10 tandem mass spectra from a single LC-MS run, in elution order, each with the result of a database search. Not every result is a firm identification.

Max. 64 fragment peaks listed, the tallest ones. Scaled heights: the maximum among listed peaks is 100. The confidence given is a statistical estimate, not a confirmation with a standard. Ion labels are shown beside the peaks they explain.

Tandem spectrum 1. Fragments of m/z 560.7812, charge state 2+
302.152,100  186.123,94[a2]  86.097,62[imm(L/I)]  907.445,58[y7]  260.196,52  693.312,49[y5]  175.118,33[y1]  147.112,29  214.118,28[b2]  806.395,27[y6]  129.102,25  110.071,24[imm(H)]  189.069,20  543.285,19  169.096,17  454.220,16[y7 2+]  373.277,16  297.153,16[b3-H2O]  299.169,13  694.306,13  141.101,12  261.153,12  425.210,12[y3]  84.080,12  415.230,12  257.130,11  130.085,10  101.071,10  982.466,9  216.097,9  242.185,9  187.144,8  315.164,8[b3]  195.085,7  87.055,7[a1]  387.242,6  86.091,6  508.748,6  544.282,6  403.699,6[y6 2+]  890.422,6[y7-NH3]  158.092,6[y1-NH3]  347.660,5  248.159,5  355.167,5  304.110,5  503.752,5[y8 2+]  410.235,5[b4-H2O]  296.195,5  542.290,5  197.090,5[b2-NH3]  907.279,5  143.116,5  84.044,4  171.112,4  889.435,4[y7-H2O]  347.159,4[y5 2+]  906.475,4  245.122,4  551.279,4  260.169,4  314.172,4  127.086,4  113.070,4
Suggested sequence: NVTIMHSYR (probable, 90%)

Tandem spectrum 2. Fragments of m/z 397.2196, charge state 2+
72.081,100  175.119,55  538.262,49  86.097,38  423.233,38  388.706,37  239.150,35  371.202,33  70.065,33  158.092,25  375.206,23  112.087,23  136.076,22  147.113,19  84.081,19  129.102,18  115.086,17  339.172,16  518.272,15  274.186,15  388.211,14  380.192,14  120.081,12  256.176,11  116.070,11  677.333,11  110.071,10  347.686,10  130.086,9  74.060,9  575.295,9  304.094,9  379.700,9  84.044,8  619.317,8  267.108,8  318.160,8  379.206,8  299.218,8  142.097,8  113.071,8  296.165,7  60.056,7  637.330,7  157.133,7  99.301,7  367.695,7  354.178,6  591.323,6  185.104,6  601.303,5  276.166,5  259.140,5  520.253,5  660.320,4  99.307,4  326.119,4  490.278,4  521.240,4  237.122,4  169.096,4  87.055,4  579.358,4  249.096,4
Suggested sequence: no confident match

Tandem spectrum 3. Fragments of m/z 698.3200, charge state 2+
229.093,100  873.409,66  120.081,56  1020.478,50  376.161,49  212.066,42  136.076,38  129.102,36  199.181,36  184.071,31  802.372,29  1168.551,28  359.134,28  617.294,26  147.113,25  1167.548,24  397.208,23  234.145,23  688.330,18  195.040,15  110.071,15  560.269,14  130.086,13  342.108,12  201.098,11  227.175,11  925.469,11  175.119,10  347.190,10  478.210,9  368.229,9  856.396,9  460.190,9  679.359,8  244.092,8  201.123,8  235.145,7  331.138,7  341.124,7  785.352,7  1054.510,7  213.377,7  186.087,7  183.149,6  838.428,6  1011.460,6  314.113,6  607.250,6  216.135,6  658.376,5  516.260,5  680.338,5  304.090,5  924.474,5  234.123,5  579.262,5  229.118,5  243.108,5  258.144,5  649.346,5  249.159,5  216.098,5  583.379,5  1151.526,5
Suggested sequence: no peptide assigned

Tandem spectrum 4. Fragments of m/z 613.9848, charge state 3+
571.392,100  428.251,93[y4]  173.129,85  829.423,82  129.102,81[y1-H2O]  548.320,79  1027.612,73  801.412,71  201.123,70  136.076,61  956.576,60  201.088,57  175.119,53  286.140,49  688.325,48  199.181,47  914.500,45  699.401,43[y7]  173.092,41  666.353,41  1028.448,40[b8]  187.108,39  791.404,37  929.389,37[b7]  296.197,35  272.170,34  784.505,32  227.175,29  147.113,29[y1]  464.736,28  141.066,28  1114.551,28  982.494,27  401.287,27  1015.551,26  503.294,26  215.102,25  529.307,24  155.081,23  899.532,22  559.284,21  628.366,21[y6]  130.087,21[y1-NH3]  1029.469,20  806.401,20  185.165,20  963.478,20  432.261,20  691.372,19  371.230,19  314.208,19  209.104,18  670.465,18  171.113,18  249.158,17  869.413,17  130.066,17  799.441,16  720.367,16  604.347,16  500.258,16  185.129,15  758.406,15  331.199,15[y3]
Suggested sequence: NFTHNWEVIAVTPPSK (probable, 90%)

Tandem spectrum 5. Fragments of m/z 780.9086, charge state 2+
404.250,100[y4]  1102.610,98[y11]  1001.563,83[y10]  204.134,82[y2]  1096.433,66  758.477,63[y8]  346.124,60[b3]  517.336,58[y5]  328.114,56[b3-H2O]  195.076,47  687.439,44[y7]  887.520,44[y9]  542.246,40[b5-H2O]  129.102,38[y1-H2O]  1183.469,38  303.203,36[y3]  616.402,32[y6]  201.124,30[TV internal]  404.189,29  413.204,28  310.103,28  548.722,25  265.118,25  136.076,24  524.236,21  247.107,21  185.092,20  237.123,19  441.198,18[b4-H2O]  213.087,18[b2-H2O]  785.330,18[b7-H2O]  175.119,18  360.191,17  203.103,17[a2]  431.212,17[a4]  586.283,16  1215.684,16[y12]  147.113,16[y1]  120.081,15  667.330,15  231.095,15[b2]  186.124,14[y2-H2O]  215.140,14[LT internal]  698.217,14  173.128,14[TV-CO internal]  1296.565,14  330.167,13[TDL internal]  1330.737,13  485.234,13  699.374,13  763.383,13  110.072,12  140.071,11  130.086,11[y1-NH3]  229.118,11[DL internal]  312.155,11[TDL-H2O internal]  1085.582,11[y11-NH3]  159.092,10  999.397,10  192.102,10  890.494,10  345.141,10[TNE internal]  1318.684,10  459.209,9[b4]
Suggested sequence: ETDLTNEAAVITVGK (confident, 99%)

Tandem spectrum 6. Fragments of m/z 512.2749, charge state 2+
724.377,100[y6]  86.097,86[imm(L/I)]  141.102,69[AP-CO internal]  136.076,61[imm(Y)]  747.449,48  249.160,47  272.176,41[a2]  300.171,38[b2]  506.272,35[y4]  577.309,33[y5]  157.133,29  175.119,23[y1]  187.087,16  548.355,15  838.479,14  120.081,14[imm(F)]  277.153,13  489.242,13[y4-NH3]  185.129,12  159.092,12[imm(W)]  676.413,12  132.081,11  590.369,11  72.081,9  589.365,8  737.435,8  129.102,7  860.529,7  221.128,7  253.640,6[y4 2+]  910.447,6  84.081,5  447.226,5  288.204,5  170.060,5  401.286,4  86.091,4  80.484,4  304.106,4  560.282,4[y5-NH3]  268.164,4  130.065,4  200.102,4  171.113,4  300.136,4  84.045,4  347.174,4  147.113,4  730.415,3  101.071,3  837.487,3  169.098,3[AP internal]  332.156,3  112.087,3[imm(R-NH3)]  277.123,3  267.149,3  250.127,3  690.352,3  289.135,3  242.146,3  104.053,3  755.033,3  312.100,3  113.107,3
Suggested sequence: LWFAPAYR (probable, 85%)

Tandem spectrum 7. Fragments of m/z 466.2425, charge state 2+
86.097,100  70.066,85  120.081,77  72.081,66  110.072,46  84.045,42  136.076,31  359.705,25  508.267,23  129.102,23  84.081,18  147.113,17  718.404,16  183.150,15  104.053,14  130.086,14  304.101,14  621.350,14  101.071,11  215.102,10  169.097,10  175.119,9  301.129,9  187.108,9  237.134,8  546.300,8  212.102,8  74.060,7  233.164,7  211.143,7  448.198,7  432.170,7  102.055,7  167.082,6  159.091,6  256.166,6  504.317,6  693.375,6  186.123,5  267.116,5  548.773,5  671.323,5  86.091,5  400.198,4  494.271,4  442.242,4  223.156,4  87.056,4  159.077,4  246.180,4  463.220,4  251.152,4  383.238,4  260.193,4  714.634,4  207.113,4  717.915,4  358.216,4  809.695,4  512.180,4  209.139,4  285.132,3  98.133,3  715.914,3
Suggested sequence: no confident match

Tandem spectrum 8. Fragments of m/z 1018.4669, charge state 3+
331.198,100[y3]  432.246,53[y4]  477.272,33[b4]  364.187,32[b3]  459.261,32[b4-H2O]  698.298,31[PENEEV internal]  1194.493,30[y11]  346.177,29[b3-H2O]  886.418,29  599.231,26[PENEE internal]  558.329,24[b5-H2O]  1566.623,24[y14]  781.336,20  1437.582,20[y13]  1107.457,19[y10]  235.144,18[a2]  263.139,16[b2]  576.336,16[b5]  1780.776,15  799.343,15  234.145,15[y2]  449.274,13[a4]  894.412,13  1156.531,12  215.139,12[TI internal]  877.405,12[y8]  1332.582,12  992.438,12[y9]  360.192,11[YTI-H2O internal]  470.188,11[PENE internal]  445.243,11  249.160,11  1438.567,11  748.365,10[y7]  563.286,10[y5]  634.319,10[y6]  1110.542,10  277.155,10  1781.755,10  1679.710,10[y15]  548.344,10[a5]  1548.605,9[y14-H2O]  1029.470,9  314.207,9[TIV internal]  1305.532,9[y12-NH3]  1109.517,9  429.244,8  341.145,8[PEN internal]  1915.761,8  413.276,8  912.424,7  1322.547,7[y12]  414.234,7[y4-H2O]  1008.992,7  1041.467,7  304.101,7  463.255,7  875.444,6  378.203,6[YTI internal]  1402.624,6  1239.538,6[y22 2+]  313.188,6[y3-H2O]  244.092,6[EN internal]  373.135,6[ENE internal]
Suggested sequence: VYTIVPENEEVTIEDQSDDENAMTPSK (confident, 99%)

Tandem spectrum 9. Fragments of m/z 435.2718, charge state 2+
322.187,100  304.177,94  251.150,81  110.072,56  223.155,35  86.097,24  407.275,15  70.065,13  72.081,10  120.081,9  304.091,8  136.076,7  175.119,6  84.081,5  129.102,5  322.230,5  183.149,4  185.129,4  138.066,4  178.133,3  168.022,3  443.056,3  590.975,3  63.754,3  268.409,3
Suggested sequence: not identified

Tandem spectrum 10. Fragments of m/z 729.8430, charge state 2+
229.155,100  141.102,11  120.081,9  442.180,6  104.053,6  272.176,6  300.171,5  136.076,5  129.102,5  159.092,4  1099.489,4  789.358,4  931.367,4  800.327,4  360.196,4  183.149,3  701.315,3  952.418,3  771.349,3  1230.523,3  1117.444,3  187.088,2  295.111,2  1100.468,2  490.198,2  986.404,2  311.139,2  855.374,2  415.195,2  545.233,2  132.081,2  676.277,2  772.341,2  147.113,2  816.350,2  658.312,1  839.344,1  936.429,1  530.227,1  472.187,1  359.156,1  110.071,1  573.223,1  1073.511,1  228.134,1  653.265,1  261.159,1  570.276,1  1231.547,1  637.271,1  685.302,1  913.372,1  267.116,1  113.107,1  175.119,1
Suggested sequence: no reliable match

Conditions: The origin of the sample is Maribacter sp. MAR_2009_72. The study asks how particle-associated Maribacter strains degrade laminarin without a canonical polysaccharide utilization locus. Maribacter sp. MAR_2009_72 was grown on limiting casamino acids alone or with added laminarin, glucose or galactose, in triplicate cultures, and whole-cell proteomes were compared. Experimental condition: strain: MAR_2009_72 (DSM 29384); material: cells; medium: HaHa_100V with 0.3 g/L casamino acids; treatment: galactose; dose: 2 g/L; time: harvest at OD600 0.25. Cleavage enzyme: trypsin. The fragmentation method was HCD, and the measurements were made on Q Exactive HF.